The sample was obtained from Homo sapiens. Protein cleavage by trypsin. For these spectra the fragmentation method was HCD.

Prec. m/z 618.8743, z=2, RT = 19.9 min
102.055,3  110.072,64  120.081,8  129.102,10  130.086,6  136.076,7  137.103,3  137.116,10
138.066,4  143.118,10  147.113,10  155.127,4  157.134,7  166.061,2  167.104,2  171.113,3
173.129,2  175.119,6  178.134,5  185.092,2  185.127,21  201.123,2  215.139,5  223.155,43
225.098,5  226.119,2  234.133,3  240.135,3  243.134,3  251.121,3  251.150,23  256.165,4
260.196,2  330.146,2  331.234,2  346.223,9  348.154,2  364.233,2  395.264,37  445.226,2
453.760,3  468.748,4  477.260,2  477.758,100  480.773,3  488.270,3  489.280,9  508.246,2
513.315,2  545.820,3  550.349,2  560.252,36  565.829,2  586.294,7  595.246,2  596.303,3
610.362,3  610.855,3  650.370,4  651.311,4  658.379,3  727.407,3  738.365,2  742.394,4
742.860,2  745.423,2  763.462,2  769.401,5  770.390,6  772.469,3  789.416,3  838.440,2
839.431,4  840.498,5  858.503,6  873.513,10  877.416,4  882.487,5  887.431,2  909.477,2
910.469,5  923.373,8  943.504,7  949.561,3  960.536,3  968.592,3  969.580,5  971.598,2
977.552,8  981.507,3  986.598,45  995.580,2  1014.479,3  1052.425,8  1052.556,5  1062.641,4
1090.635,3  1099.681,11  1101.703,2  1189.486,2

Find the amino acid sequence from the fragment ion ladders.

The precursor appears at m/z 618.8743 with charge 2+; its neutral mass is 1235.734 Da.

Take water plus a proton (19.018) as the start and read the y series from the C-terminus:
y1 147.113: +128.095 = K
y2 260.196: +113.083 = L/I
y3 331.234: +71.038 = A
y? 772.469: +441.235 = a gap, not read here
y? 873.513: +101.044 = T
y? 986.598: +113.085 = L/I
y? 1099.681: +113.083 = L/I
Subtract the last y ion from the whole peptide (MH+): 137.06 = H

For the b series, read from the N-terminus and start from a proton (1.007):
b2 251.150: +250.143 = perhaps H + L/I (order unknown)
b3 364.233: +113.083 = L/I
b? 977.552: +613.319 = a gap, not read here
b? 1090.635: +113.083 = L/I
Mass difference, last b ion to MH+ minus H2O: 128.10 = K

The steps fix HLLT[441.235]ALK, where a mass stands for residues that they leave open. Each L may be isoleucine.

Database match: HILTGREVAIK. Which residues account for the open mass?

GREV weighs 441.234, for the gap of 441.235.
Peptide mass: 1235.735 Da (calculated).

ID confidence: near certain
Annotated peaks: {"110.072": "imm. H", "986.598": "y9+", "223.155": "a2+", "251.150": "b2+", "1099.681": "y10+", "147.113": "y1+", "129.102": "y1-H2O+", "873.513": "y8+", "489.280": "b9++", "346.223": "b3-H2O+", "977.552": "b9+", "130.086": "y1-NH3+", "969.580": "y9-NH3+", "1062.641": "a10+", "1090.635": "b10+", "610.362": "precursor-NH3++", "453.760": "b8++", "772.469": "y7+", "102.055": "imm. E", "968.592": "y9-H2O+", "545.820": "b10++", "949.561": "a9+", "260.196": "y2+", "364.233": "b3+", "550.349": "y10++", "331.234": "y3+"}